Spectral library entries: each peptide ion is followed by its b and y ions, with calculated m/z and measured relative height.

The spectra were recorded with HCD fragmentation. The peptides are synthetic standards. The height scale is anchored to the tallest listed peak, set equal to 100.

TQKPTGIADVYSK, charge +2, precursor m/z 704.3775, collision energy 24
147.113,6% (y(1))
230.114,72% (b(2))
234.145,9% (y(2))
358.208,22% (b(3))
397.208,8% (y(3))
455.261,2% (b(4))
496.277,11% (y(4))
589.824,50% (y(11)++)
611.304,7% (y(5))
653.854,3% (y(12)++)
682.341,13% (y(6))
726.414,5% (b(7))
852.446,6% (y(8))
912.479,6% (b(9))
953.494,3% (y(9))
1011.547,3% (b(10))
1050.547,100% (y(10))
1178.642,11% (y(11))

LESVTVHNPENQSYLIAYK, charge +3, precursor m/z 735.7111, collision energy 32
147.113,22% (y(1))
243.134,100% (b(2))
310.176,37% (y(2))
330.166,21% (b(3))
381.213,50% (y(3))
429.234,1% (b(4))
440.730,1% (b(8)++)
489.256,1% (b(9)++)
494.297,22% (y(4))
530.282,3% (b(5))
553.777,3% (b(10)++)
607.381,15% (y(5))
663.340,6% (y(11)++)
674.828,2% (b(12)++)
718.344,3% (b(13)++)
766.409,3% (b(7))
770.445,14% (y(6))
788.891,16% (y(13)++)
838.426,5% (y(14)++)
857.477,22% (y(7))
880.452,11% (b(8))
888.949,8% (y(15)++)
938.484,3% (y(16)++)
982.000,24% (y(17)++)
985.535,6% (y(8))
1046.521,7% (y(18)++)
1099.578,12% (y(9))
1220.591,2% (b(11))
1228.621,2% (y(10))
1325.674,36% (y(11))
1439.717,14% (y(12))
1576.775,6% (y(13))

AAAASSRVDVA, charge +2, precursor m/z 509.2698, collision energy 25
143.081,79% (b(2))
189.123,20% (y(2))
214.119,74% (b(3))
285.156,31% (b(4))
304.150,3% (y(3))
367.196,2% (y(7)++)
372.188,9% (b(5))
402.714,3% (y(8)++)
403.219,3% (y(4))
415.212,33% (b(9)++)
438.233,23% (y(9)++)
464.746,27% (b(10)++)
473.751,9% (y(10)++)
559.320,6% (y(5))
615.321,8% (b(7))
646.352,27% (y(6))
714.389,11% (b(8))
733.384,100% (y(7))
804.421,79% (y(8))
829.416,54% (b(9))
875.458,71% (y(9))
928.485,7% (b(10))
946.495,4% (y(10))

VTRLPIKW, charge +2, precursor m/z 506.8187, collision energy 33
201.123,4% (b(2))
205.097,21% (y(1))
235.658,2% (b(4)++)
284.184,12% (b(5)++)
333.192,22% (y(2))
357.224,11% (b(3))
404.774,4% (b(7)++)
446.276,1% (y(3))
457.285,1% (y(7)++)
470.309,14% (b(4))
543.329,2% (y(4))
567.361,5% (b(5))
656.413,1% (y(5))
680.445,100% (b(6))
808.540,51% (b(7))
913.562,5% (y(7))

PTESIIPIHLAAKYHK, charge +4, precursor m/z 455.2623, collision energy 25
147.113,2% (y(1))
199.108,2% (b(2))
284.172,1% (y(2))
323.187,1% (y(8)+++)
323.687,1% (y(5)++)
328.150,5% (b(3))
393.233,21% (y(10)+++)
415.182,12% (b(4))
430.928,2% (y(11)+++)
447.235,1% (y(3))
484.277,18% (y(8)++)
494.777,1% (b(9)++)
528.266,26% (b(5))
540.819,5% (y(9)++)
557.979,1% (b(15)+++)
575.330,1% (y(4))
589.346,100% (y(10)++)
641.350,3% (b(6))
645.888,3% (y(11)++)
702.430,1% (y(12)++)
717.404,3% (y(6))
745.946,1% (y(13)++)
830.488,2% (y(7))
967.547,2% (y(8))

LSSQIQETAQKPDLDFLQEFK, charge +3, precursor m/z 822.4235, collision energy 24
147.113,10% (y(1))
201.123,34% (b(2))
294.181,17% (y(2))
416.214,30% (b(4))
529.298,23% (b(5))
626.316,19% (y(10)++)
690.364,21% (y(11)++)
713.862,5% (b(13)++)
754.393,10% (y(12)++)
786.399,8% (b(7))
789.912,19% (y(13)++)
811.435,16% (y(6))
840.436,31% (y(14)++)
904.957,39% (y(15)++)
926.462,8% (y(7))
958.484,8% (b(9))
968.986,100% (y(16)++)
1025.528,68% (y(17)++)
1086.543,11% (b(10))
1086.545,11% (b(19)++)
1089.557,17% (y(18)++)
1133.073,44% (y(19)++)
1176.589,44% (y(20)++)
1251.626,48% (y(10))

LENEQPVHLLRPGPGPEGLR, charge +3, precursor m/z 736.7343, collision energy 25
175.119,3% (y(1))
243.134,17% (b(2))
345.224,4% (y(3))
357.177,6% (b(3))
486.219,11% (b(4))
518.288,35% (y(10)++)
574.830,6% (y(11)++)
614.278,11% (b(5))
631.372,12% (y(12)++)
665.367,6% (b(11)++)
699.902,13% (y(13)++)
725.394,16% (y(7))
749.436,3% (y(14)++)
797.962,100% (y(15)++)
861.992,18% (y(16)++)
879.468,3% (y(9))
926.513,8% (y(17)++)
932.489,2% (b(17)++)
947.458,2% (b(8))
983.534,22% (y(18)++)
1017.542,2% (b(19)++)
1048.056,12% (y(19)++)

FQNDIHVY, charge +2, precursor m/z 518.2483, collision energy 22
182.081,9% (y(1))
276.134,56% (b(2))
281.150,8% (y(2))
378.177,12% (b(6)++)
390.177,4% (b(3))
418.208,10% (y(3))
427.711,26% (b(7)++)
444.714,15% (y(7)++)
505.204,8% (b(4))
531.293,11% (y(4))
618.288,2% (b(5))
646.320,9% (y(5))
755.347,12% (b(6))
760.362,100% (y(6))
854.416,6% (b(7))
888.421,9% (y(7))

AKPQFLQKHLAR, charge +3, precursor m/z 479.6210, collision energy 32
175.119,9% (y(1))
200.139,13% (b(2))
246.156,5% (y(2))
248.653,9% (y(4)++)
312.701,2% (y(5)++)
359.240,13% (y(3))
376.730,1% (y(6)++)
433.272,4% (y(7)++)
496.299,24% (y(4))
506.806,20% (y(8)++)
570.835,10% (y(9)++)
619.362,100% (y(10)++)
624.394,14% (y(5))
752.453,15% (y(6))
865.537,12% (y(7))
1012.605,26% (y(8))
1140.664,3% (y(9))

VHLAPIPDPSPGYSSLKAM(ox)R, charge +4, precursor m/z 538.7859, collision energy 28
175.119,1% (y(1))
237.135,10% (b(2))
259.658,7% (b(5)++)
350.219,16% (b(3))
364.726,1% (b(7)++)
375.862,9% (y(10)+++)
393.191,3% (y(3))
404.721,1% (y(7)++)
421.256,44% (b(4))
437.224,28% (y(12)+++)
470.766,1% (b(9)++)
486.253,2% (y(8)++)
507.917,27% (y(14)+++)
514.763,4% (y(9)++)
518.309,23% (b(5))
521.286,7% (y(4))
563.290,89% (y(10)++)
606.806,19% (y(11)++)
631.393,53% (b(6))
634.370,1% (y(5))
655.332,100% (y(12)++)
712.846,13% (y(13)++)
721.403,4% (y(6))
761.372,26% (y(14)++)
808.435,4% (y(7))
843.472,11% (b(8))
880.473,1% (b(17)++)
1028.519,2% (y(9))
1125.572,6% (y(10))

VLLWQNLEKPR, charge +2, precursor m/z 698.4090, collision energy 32
175.119,13% (y(1))
213.160,100% (b(2))
272.172,52% (y(2))
326.244,31% (b(3))
378.722,2% (y(6)++)
400.267,29% (y(3))
442.751,10% (y(7)++)
512.323,9% (b(4))
529.309,19% (y(4))
535.791,57% (y(8)++)
592.333,66% (y(9)++)
640.382,5% (b(5))
642.393,17% (y(5))
648.875,25% (y(10)++)
754.425,2% (b(6))
756.436,63% (y(6))
884.495,88% (y(7))
1070.574,91% (y(8))
1183.658,48% (y(9))
1221.699,1% (b(10))
1296.742,2% (y(10))

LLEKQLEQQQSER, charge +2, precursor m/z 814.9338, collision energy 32
175.119,19% (y(1))
227.175,49% (b(2))
304.162,6% (y(2))
356.218,17% (b(3))
391.194,19% (y(3))
484.313,8% (b(4))
519.252,17% (y(4))
573.281,2% (y(9)++)
612.372,35% (b(5))
637.328,60% (y(10)++)
647.311,25% (y(5))
701.850,35% (y(11)++)
725.456,13% (b(6))
758.392,20% (y(12)++)
775.369,53% (y(6))
854.498,7% (b(7))
904.412,75% (y(7))
982.557,3% (b(8))
1017.496,100% (y(8))
1145.555,93% (y(9))
1273.650,24% (y(10))
1402.692,21% (y(11))
1454.749,1% (b(12))
1515.776,1% (y(12))

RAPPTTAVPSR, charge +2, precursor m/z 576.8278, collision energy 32
175.119,62% (y(1))
228.146,58% (b(2))
262.151,1% (y(2))
262.153,1% (b(5)++)
312.677,2% (b(6)++)
348.195,6% (b(7)++)
359.204,22% (y(3))
397.730,2% (b(8)++)
414.732,8% (y(8)++)
458.272,4% (y(4))
463.259,72% (y(9)++)
498.777,2% (y(10)++)
523.299,3% (b(5))
529.309,5% (y(5))
624.346,6% (b(6))
630.357,5% (y(6))
695.383,26% (b(7))
731.405,4% (y(7))
794.452,66% (b(8))
828.457,16% (y(8))
925.510,100% (y(9))
978.537,27% (b(10))
996.547,56% (y(10))